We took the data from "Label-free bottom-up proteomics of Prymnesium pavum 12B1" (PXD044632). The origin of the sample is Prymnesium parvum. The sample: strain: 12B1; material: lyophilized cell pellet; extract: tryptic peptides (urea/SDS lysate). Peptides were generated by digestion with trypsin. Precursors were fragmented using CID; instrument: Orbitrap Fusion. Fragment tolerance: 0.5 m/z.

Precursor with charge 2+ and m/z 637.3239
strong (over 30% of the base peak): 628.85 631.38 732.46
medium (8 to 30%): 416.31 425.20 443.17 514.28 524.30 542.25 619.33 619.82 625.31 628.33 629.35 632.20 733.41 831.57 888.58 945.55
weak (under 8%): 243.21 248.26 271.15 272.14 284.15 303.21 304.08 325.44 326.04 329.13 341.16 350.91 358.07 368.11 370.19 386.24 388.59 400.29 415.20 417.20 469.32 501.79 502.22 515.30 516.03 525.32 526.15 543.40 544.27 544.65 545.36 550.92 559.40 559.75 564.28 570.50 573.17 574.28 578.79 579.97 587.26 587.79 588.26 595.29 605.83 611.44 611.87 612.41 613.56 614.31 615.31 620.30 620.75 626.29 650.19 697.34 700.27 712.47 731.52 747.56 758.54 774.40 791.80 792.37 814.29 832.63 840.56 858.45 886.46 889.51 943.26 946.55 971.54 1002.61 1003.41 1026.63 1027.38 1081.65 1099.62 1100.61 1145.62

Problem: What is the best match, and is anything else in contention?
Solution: VGDGGGVTSQLQR [near certain]

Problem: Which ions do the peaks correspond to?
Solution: 303.21 y2; 416.31 y3; 544.27 y4; 631.38 y5; 732.46 y6; 831.57 y7; 888.58 y8; 945.55 y9; 1002.61 y10; 329.13 b4; 386.24 b5; 443.17 b6; 542.25 b7; 858.45 b10; 971.54 b11; 368.11 b5-18; 425.20 b6-18; 524.30 b7-18; 625.31 b8-18; 1081.65 b12-18; 415.20 a6; 514.28 a7; 628.33 prec-18^2; 417.20 y3 isotope; 525.32 b7-18 isotope; 543.40 b7 isotope; 626.29 b8-18 isotope; 632.20 y5 isotope; 733.41 y6 isotope; 832.63 y7 isotope; 946.55 y9 isotope

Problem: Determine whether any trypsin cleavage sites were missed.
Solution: Count: 0.

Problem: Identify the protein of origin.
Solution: Nucleoporin Nup133/Nup155-like C-terminal domain-containing protein (AB1Y20_014887, A0AB34JWT0), residues 90 to 102.